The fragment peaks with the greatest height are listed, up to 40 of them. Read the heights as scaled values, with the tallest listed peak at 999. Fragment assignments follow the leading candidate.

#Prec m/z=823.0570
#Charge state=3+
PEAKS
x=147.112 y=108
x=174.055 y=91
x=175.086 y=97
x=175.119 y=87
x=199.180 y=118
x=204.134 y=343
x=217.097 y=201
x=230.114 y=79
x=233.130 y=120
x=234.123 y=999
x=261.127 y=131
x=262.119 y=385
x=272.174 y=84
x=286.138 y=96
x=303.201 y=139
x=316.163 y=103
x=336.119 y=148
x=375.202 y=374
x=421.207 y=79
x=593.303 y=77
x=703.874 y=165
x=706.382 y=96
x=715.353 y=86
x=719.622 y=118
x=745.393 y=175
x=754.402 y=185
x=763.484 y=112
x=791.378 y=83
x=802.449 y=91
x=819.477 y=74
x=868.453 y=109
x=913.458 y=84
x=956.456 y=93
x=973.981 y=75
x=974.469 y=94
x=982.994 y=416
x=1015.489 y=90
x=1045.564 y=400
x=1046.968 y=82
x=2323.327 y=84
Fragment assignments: 147.112 is y1 +K, 204.134 is y2 +G, 303.201 is y3 +V, 706.382 is y6 +QQF, 819.477 is y7 +L, 1045.564 is y9 +PE, 1046.968 is y18²⁺, 262.119 is b2 +NF, 375.202 is b3 +I, 802.449 is y7-NH3, 234.123 is a2, 286.138 is int IGD, 336.119 is int GDY
Interpretation: NFIGDYIGM[Oxidation]EEHPELQQFVGK [0.90]
Modifications: oxidation on M9; Formula: C111H163N27O35S; Theoretical neutral mass: 2466.1526 Da; Share of listed intensity explained: 51%; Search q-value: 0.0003; Protein: Unconventional myosin-Ie (MYO1E, Q12965); Order taken from the database: N1-F2, G4-H12, P13-E14, Q16-F18

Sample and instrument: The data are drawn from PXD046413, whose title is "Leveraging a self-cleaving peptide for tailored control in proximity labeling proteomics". Sample species: Homo sapiens. Recorded for this sample: material: cells; extract: streptavidin pull-down of biotinylated proteins. Proteolytic enzyme: trypsin. The instrument used was Q Exactive HF. Note that fragments of known charge are reported as if singly charged.